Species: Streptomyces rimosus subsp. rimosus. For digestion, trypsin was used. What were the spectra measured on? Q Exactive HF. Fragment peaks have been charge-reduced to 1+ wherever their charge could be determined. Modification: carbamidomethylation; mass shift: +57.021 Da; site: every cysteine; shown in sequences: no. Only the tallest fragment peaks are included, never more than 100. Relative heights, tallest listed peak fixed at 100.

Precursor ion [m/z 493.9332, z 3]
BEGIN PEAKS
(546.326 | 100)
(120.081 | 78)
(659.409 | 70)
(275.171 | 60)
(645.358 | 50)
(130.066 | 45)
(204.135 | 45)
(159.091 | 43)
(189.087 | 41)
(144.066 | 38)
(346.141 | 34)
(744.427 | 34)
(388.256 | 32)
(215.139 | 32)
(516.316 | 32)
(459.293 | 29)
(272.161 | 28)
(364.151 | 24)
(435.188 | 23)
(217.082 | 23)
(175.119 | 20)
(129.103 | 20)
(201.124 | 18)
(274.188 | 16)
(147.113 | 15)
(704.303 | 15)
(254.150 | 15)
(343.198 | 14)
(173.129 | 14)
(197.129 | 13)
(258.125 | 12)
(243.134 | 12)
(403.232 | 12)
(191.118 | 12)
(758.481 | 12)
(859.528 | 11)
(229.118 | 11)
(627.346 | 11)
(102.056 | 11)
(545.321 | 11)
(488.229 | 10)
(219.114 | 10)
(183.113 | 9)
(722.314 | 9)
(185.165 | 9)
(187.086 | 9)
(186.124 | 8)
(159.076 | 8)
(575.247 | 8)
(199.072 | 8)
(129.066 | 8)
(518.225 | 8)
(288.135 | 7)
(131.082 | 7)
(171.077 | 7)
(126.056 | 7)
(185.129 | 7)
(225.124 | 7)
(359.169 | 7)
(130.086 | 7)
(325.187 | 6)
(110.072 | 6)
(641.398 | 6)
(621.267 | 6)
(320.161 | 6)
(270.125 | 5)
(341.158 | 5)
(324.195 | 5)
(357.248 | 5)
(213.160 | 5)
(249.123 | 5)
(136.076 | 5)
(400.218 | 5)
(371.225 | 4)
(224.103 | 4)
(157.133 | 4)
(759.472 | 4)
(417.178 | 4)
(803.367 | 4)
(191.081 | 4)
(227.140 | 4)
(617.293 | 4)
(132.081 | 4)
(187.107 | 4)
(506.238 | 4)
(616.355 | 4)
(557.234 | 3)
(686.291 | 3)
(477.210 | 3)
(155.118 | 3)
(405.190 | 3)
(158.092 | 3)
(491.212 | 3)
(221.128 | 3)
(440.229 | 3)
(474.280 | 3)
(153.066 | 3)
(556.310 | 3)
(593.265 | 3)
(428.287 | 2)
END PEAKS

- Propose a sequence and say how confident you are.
  DTFAWTVLSALAGK
ID confidence: 99%
Close rivals: nothing close

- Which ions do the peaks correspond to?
  * 546.326 = y6
* 120.081 = imm F
* 659.409 = y7
* 275.171 = y3
* 204.135 = y2
* 159.091 = imm W
* 189.087 = a2
* 346.141 = b3-H2O
* 388.256 = y4
* 459.293 = y5
* 272.161 = int LSA
* 364.151 = b3
* 435.188 = b4
* 217.082 = b2
* 129.103 = y1-H2O
* 201.124 = int TV
* 147.113 = y1
* 704.303 = b6-H2O
* 254.150 = int LSA-H2O
* 343.198 = int SALA
* 173.129 = int TV-CO
* 258.125 = int AW
* 191.118 = int FA-CO
* 758.481 = y8
* 859.528 = y9
* 219.114 = int FA
* 183.113 = int TV-H2O
* 722.314 = b6
* 185.165 = int VL-CO
* 186.124 = y2-H2O
* 159.076 = int SA
* 199.072 = b2-H2O
* 129.066 = int AG
* 288.135 = int WT
* 131.082 = int SA-CO
* 185.129 = int AL
* 130.086 = y1-NH3
* 641.398 = y7-H2O
* 621.267 = b5
* 320.161 = int TFA
* 270.125 = int WT-H2O
* 213.160 = int VL
* 249.123 = int TF
* 371.225 = y4-NH3
* 157.133 = int AL-CO
* 417.178 = b4-H2O
* 803.367 = b7-H2O
* 187.107 = y2-NH3
* 506.238 = int TFAW
* 405.190 = int FAW
* 221.128 = int TF-CO

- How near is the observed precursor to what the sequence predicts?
  The error is +0.6 ppm relative to the theoretical m/z of 493.9329.